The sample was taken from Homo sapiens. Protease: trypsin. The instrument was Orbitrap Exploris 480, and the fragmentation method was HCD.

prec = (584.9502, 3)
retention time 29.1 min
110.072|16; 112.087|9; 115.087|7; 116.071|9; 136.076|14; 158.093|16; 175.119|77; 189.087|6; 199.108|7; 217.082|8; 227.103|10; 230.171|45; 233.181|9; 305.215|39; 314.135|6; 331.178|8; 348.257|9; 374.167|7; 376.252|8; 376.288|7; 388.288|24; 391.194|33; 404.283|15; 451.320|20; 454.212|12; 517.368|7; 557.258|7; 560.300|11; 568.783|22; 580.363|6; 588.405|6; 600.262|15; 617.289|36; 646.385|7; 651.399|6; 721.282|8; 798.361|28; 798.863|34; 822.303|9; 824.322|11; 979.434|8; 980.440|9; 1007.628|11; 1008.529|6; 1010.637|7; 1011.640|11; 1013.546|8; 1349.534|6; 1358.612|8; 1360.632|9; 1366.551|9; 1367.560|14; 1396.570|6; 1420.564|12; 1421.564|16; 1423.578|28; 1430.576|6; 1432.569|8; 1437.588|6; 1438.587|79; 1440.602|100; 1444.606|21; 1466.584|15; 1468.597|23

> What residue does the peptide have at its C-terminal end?
Residue: arginine (R).

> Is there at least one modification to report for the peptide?
Yes, it has a TMTpro tag on the N-terminus, methylthio (MMTS) blocking on C1, methylthio (MMTS) blocking on C2 and a TMTpro tag on K4.

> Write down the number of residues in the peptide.
Residues: 9.

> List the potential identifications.
(+304.21)-C(+45.99)C(+45.99)TK(+304.21)PESER - confident, 99%

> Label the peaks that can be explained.
112.09 -> immonium R-NH3, 158.09 -> y1-NH3, 175.12 -> y1, 305.22 -> whole tag, 314.14 -> internal PES, 374.17 -> y3-NH3, 391.19 -> y3, 454.21 -> b1, 568.78 -> b4^2, 600.26 -> y5-NH3, 617.29 -> y5

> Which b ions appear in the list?
b1 and b4.

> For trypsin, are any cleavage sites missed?
No.